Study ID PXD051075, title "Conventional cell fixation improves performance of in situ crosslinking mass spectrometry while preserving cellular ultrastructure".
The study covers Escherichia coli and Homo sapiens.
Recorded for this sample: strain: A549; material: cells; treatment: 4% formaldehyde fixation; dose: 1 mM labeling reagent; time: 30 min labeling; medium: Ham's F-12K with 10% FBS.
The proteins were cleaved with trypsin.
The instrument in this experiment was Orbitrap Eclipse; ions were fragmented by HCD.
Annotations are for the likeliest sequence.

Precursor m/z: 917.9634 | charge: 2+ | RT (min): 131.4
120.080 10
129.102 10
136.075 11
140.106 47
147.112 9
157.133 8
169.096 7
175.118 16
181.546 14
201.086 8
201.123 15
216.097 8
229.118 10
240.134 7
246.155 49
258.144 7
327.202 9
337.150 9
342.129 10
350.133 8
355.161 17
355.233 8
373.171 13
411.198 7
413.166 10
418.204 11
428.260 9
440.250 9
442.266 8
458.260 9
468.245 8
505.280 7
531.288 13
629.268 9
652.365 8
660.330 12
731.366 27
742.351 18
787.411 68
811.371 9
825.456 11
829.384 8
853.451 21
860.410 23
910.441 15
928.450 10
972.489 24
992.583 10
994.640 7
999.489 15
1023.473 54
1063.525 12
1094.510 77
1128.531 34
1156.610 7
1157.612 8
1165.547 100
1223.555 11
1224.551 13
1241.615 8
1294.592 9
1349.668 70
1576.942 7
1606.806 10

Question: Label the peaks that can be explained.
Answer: y1 +R at 175.12; y2 +A at 246.16; y4 +GD at 418.20; y5 +L at 531.29; y6 +E at 660.33; y7 +A at 731.37; y8 +E at 860.41; y9 +Y at 1023.47; y10 +A at 1094.51; y11 +A at 1165.55; y12 +K[Propionyl] at 1349.67; y15 +SGI at 1606.81; b2 +EV at 229.12; b4 +SG at 373.17; b4-H2O at 355.16; b5-H2O at 468.25; b6-H2O at 652.37; a2 at 201.12; internal-EA at 201.09; internal-SGI-H2O at 240.13; internal-SGI at 258.14; internal-K[Propionyl]AA at 327.20; internal-GIK[Propionyl] at 355.23; internal-SGIK[Propionyl] at 442.27; imm. Y at 136.08

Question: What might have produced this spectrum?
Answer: EVSGIK[Propionyl]AAYEAELGDAR [90%]